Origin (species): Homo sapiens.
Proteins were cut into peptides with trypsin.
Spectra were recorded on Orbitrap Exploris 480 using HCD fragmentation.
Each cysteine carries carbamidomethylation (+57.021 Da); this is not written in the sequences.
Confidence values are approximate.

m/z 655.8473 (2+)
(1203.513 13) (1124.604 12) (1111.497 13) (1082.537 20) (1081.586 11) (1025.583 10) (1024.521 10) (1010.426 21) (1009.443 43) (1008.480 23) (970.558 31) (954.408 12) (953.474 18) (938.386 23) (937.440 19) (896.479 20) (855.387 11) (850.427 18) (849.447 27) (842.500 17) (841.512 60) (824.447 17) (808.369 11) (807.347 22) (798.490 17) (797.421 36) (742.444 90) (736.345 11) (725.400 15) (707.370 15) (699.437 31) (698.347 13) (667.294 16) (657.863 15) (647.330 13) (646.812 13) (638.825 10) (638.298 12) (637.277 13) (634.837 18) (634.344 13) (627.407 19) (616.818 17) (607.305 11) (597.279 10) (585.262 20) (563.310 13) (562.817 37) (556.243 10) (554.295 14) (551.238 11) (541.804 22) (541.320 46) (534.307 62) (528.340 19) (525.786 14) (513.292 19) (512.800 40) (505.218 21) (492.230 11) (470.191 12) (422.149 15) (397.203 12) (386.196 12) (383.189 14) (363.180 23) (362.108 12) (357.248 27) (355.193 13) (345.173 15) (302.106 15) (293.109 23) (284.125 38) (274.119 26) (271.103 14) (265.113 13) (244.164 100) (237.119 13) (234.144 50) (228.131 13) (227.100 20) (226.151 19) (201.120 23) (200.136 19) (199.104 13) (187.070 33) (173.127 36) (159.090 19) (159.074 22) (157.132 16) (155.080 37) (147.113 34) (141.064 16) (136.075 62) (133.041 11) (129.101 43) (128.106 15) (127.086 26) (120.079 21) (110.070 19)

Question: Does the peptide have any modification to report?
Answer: Yes - carbamylation on K9.

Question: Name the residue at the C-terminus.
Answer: That is lysine (K).

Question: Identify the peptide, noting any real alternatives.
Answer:
  GEGPEVDVK(+43.01)LPK, probability 90%

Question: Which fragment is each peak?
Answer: {"y2": 244.16, "y6": 742.44, "y9++": 534.31, "y7": 841.51, "y1-H2O": 129.10, "internal EGP": 284.13, "y10++": 562.82, "y1": 147.11, "b2": 187.07, "y8": 970.56, "y3": 357.25, "a2": 159.07, "y4": 528.34, "y5": 627.41, "y9-NH3++": 525.79, "y10-NH3++": 554.30, "internal GPEV": 383.19, "p-NH3++": 647.33, "b5": 470.19, "b6-H2O": 551.24}

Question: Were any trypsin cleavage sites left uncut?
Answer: No, none.

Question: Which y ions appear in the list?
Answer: y1, y2, y3, y4, y5, y6, y7, y8, y9 and y10.

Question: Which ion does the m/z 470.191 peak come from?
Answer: Peak m/z 470.191 -> b5: the first 5 residues (GEGPE), charge 1+.